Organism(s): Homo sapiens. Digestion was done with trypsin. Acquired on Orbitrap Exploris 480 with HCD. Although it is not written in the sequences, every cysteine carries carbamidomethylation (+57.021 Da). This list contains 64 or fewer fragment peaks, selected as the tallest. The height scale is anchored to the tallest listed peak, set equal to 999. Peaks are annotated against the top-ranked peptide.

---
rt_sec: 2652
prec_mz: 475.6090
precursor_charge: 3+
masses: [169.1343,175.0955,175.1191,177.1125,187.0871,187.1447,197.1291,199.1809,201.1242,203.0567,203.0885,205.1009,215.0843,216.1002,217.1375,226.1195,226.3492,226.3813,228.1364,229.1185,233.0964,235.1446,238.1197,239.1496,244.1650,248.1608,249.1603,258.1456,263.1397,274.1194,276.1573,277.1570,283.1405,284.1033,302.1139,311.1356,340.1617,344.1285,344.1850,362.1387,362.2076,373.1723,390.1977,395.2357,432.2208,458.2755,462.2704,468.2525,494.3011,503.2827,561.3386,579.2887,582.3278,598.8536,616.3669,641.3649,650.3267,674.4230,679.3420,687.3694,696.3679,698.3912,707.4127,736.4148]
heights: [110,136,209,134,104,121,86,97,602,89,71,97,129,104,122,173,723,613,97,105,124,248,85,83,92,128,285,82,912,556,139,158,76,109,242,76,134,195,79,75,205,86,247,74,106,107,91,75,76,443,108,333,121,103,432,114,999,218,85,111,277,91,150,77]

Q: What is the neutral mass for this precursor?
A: 1423.805 Da. Working: subtract the proton mass 1.00728 from the m/z, then multiply by 3.

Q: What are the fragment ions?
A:
m/z 276.1573: y2
m/z 390.1977: y3
m/z 503.2827: y4
m/z 616.3669: y5
m/z 598.8536: y10(2+)
m/z 229.1185: b2
m/z 582.3278: b5
m/z 696.3679: b6
m/z 258.1456: y2-H2O
m/z 373.1723: y3-NH3
m/z 187.0871: y3-NH3(2+)
m/z 679.3420: b6-NH3
m/z 201.1242: a2
m/z 340.1617: internal-PQN

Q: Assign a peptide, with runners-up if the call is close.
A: DLKPQNLLINEK, confident, 99%

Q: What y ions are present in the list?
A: y2, y3, y4, y5 and y10.

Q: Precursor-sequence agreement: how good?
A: Theoretical m/z 475.6084; mass error +1.2 ppm.

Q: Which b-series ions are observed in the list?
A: b2, b5 and b6.